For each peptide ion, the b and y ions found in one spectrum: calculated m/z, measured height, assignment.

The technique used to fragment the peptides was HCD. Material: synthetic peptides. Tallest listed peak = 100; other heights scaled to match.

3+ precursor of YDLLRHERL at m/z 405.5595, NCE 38
132.102	5	y1
277.656	7	y4^2
279.098	7	b2
288.203	17	y2
355.706	24	y5^2
412.248	100	y6^2
417.246	15	y3
468.791	45	y7^2
526.304	39	y8^2
554.305	36	y4

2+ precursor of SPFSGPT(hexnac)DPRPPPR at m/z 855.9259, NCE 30
332.160	2	b3
419.193	2	b4
466.277	10	y4
476.214	2	b5
719.431	100	y6
763.884	2	y12^2
992.421	13	b8
1245.575	2	b10

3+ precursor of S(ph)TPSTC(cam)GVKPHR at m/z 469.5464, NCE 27
175.119	4	y1
205.119	1	y3^2
269.053	1	b2
269.166	1	y4^2
409.231	13	y3
427.227	3	y7^2
477.751	8	y8^2
521.267	31	y9^2
537.326	3	y4
569.793	100	y10^2
620.317	4	y11^2
693.415	2	y6

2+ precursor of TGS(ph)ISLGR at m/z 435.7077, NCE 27
159.076	21	b2
175.119	5	y1
232.140	15	y2
326.075	8	b3
345.224	15	y3
432.257	100	y4
545.341	23	y5
712.339	9	y6
769.360	4	y7

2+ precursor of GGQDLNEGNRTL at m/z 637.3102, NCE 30
115.050	11	b2
132.102	2	y1
233.150	10	y2
243.109	20	b3
358.136	35	b4
389.251	10	y3
471.220	14	b5
503.294	10	y4
521.239	1	b10^2
560.315	68	y5
580.289	3	y10^2
585.263	3	b6
689.358	45	y6
714.305	4	b7
803.401	100	y7
916.485	33	y8
1031.512	42	y9
1041.471	5	b10

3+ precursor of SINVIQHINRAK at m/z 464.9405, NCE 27
147.113	1	y1
201.123	10	b2
315.166	4	b3
369.722	3	y6^2
433.751	3	y7^2
488.294	3	y4
490.293	15	y8^2
539.828	11	y9^2
588.336	11	b10^2
596.849	100	y10^2
601.378	3	y5
653.391	2	y11^2
738.437	7	y6
866.495	5	y7
979.580	3	y8

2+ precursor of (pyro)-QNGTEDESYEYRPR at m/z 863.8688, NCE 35
175.119	14	y1
226.082	9	b2
272.172	37	y2
283.104	5	b3
384.151	18	b4
428.273	4	y3
485.741	35	y7^2
513.194	8	b5
550.262	100	y8^2
591.336	25	y4
607.775	22	y9^2
628.221	8	b6
672.297	7	y10^2
720.379	6	y5
722.821	5	y11^2
751.331	9	y12^2
757.263	4	b7
844.296	2	b8
883.442	5	y6
970.474	7	y7
1099.517	3	y8
1214.544	5	y9
1343.586	2	y10
1455.566	3	b12
1552.619	2	b13

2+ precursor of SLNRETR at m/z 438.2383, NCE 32
175.119	40	y1
201.123	23	b2
276.167	100	y2
281.159	4	y4^2
338.180	4	y5^2
405.209	9	y3
471.267	16	b4
561.310	2	y4
600.310	46	b5
701.358	11	b6

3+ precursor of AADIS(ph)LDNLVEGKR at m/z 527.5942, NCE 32
143.081	59	b2
175.119	24	y1
245.143	2	y4^2
258.108	62	b3
294.677	3	y5^2
303.214	2	y2
351.219	3	y6^2
360.235	41	y3
371.193	3	b4
408.240	14	y7^2
465.754	23	y8^2
489.278	100	y4
522.296	18	y9^2
588.346	79	y5
605.795	30	y10^2
701.430	23	y6
719.851	11	y12^2
755.369	8	y13^2
815.473	38	y7
880.345	3	b8
930.500	47	y8
993.429	3	b9
1043.584	11	y9
1210.583	3	y10

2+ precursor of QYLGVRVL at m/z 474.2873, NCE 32
132.102	2	y1
231.170	2	y2
292.129	5	b2
328.726	2	y6^2
359.206	2	b6^2
387.271	17	y3
405.213	3	b3
408.740	11	b7^2
486.340	11	y4
543.361	100	y5
656.445	71	y6
819.509	9	y7

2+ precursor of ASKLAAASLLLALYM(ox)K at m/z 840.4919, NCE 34
147.113	43	y1
287.171	42	b3
294.148	57	y2
400.255	100	b4
457.212	60	y3
471.293	42	b5
542.330	25	b6
570.296	38	y4
613.367	22	b7
641.333	32	y5
754.417	32	y6
813.483	12	b9
926.567	18	b10
980.585	12	y8
1067.617	20	y9
1110.688	15	b12
1138.654	20	y10
1209.691	25	y11
1280.728	43	y12
1393.812	13	y13